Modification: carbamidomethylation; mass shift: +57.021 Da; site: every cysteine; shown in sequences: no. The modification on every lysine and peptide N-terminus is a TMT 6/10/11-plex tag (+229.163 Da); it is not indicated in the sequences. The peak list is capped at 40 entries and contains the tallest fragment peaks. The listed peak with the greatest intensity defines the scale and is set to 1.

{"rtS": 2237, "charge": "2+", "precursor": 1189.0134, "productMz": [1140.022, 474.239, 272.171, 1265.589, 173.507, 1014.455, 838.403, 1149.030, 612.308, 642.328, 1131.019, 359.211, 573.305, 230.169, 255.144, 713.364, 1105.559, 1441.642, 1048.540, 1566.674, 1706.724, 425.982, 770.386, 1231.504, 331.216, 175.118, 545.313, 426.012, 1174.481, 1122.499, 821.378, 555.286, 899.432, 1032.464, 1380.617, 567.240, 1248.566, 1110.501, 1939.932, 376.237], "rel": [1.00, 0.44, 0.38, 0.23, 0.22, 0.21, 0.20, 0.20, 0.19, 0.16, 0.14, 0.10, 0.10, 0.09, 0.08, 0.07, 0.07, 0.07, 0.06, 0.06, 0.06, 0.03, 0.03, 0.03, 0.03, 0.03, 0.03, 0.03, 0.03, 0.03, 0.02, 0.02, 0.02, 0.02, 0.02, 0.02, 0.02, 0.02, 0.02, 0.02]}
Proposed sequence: EDVS[Phospho]AGEDCGPLPEGGPEPR
ID confidence: near certain, 99%
PTMs: phosphorylation on S4
Elemental formula: C92[13C]4H151N25[15N]O40PS
Calculated monoisotopic mass: 2376.0144 Da
Mass error: -0.9 ppm
Share of listed intensity explained: 84%
Bond coverage: 13 of 19
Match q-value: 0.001
Protein: Pro-opiomelanocortin (POMC, P01189)
Protein positions: 105-124
Observed mass: 2376.012 Da
Residues whose order the peaks leave open: S4-A5, G6-E7, P11-L12, P13-E14, G16-E18
Explained peaks:
175.118 y1
230.169 tag ion
255.144 y2-NH3
272.171 y2
331.216 a1
359.211 b1
474.239 b2
545.313 a3
555.286 y5
567.240 int PEGGPE
573.305 b3
612.308 y6
642.328 b4-H3PO4
713.364 b5-H3PO4
770.386 b6-H3PO4
821.378 y8-NH3
838.403 y8
899.432 b7-H3PO4
1014.455 b8-H3PO4
1048.540 y10
1105.559 y11
1140.022 prec-H3PO4++
1174.481 b9-H3PO4
1231.504 b10-H3PO4
1248.566 y12-NH3
1265.589 y12
1380.617 y13
1441.642 b12-H3PO4
1566.674 y15
1706.724 y17-H3PO4

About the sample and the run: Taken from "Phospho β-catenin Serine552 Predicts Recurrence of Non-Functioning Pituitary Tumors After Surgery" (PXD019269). Sample: Homo sapiens. SDS lysis of frozen tumour tissue, pooling per subgroup, trypsin digestion, TMT 4-plex labelling, basic pH RP fractionation into 12 fractions, TiO2 phosphopeptide enrichment; nanoLC-MS/MS on Orbitrap Fusion/Velos, HCD, data-dependent. Digestion enzyme: trypsin. The experiment used HCD for fragmentation.